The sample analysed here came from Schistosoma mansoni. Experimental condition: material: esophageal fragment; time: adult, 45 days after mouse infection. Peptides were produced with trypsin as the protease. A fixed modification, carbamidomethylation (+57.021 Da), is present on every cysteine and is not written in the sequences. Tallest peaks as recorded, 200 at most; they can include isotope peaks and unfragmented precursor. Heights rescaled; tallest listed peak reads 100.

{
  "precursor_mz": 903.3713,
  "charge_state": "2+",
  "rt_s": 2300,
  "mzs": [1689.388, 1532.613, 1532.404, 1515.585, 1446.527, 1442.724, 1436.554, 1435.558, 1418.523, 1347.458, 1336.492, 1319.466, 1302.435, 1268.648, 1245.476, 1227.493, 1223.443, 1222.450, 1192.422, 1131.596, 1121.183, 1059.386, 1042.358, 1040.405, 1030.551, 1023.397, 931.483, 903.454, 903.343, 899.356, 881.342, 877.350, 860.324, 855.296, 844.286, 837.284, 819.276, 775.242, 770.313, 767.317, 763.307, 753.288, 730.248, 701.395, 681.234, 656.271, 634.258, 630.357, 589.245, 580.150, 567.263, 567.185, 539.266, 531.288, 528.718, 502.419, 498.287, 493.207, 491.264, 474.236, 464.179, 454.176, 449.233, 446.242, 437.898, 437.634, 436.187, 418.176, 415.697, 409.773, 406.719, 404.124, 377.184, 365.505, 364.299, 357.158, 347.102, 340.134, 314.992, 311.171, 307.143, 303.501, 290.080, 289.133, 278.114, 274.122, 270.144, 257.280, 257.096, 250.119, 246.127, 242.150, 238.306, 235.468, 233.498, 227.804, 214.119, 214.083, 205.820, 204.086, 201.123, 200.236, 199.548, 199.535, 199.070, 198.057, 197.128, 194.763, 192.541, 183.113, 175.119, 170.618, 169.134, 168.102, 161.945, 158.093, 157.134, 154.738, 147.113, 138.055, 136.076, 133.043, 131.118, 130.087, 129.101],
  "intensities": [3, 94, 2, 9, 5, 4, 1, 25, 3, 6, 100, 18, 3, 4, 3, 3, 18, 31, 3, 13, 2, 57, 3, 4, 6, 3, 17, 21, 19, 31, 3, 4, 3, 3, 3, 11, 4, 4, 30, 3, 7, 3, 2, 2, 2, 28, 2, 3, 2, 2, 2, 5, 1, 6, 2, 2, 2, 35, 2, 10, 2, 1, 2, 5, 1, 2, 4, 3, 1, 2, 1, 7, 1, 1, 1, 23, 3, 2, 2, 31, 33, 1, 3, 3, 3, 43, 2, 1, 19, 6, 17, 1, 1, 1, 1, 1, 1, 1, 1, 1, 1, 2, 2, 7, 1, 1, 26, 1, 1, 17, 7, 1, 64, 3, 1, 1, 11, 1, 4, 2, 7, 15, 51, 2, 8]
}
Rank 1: ICPVNYCENYGECK
Certainty: high, 99%
Formula: C75H112N20O26S3
Calculated mass: 1804.7219 Da
Mass error: +3.4 ppm
Bond coverage: 12 of 13
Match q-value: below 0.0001
Observed mass: 1804.728 Da
Residues whose order the peaks leave open: I1-C2
Peak identities:
m/z 1336.492: y(10)
m/z 1532.613: y(12)
m/z 169.134: int. PV-28
m/z 1059.386: y(8)
m/z 274.122: b(2)
m/z 493.207: y(4)
m/z 307.143: y(2)
m/z 1222.450: y(9)
m/z 311.171: int. PVN
m/z 899.356: y(7)
m/z 770.313: y(6)
m/z 656.271: y(5)
m/z 197.128: int. PV
m/z 1435.558: y(11)
m/z 357.158: int. CPV
m/z 1223.443: y(9) isotope
m/z 1319.466: y(10)-17
m/z 246.127: a(2)
m/z 133.043: C(cam) immonium
m/z 474.236: int. PVNY
m/z 1515.585: y(12)-17
m/z 129.101: y(1)-18
m/z 136.076: Y immonium
m/z 404.124: int. CEN
m/z 763.307: int. PVNYCE
m/z 250.119: int. NY-28
m/z 567.185: int. NYCE
m/z 147.113: y(1)
m/z 436.187: y(3)
m/z 290.080: int. CE
m/z 1042.358: y(8)-17
m/z 418.176: y(3)-18
m/z 881.342: y(7)-18
m/z 753.288: y(6)-17
m/z 278.114: int. NY
m/z 1418.523: y(11)-17
m/z 289.133: y(2)-18
m/z 347.102: int. GEC
m/z 567.263: b(5)-17
m/z 130.087: y(1)-17
m/z 464.179: int. ENYG
m/z 214.119: int. VN
m/z 377.184: int. VNY
m/z 1436.554: y(11) isotope